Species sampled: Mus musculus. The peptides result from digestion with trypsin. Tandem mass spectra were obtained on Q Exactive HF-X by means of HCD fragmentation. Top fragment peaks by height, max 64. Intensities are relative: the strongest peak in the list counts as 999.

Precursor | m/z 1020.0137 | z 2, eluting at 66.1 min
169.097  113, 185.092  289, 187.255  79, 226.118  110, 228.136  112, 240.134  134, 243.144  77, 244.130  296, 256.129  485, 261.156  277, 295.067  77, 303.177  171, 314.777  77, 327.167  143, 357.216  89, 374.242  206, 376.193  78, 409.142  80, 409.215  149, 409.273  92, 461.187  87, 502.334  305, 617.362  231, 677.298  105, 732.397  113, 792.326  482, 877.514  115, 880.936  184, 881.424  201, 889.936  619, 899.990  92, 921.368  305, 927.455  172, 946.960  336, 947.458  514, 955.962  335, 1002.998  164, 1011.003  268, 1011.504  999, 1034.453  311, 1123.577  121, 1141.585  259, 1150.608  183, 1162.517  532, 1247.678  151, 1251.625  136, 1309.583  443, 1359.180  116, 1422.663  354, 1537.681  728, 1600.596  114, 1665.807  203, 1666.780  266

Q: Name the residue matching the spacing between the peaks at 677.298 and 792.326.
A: Measured gap 115.028 versus residue mass 115.027: a match to aspartate (D).

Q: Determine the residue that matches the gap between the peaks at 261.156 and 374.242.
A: It works out to 113.086, which fits leucine or isoleucine (L/I) (residue mass 113.084).

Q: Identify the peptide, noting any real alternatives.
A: (ac)-SRNYNDELQFLDKINK
Estimated confidence: very high

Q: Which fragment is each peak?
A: 228.136: int IN | 243.144: y2-H2O | 244.130: y2-NH3 | 261.156: y2 | 357.216: y3-NH3 | 374.242: y3 | 502.334: y4 | 617.362: y5 | 677.298: b5 | 792.326: b6 | 877.514: y7 | 880.936: b14-H2O++ | 881.424: b14-NH3++ | 889.936: b14++ | 921.368: b7 | 946.960: b15++ | 947.458: b15++ isotope | 1011.003: parent-H2O++ | 1011.504: parent-NH3++ | 1034.453: b8 | 1162.517: b9 | 1309.583: b10 | 1422.663: b11 | 1537.681: b12

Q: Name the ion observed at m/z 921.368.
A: m/z: 921.368 | Ion: b7 | Description: the first 7 residues (SRNYNDE), charge 1+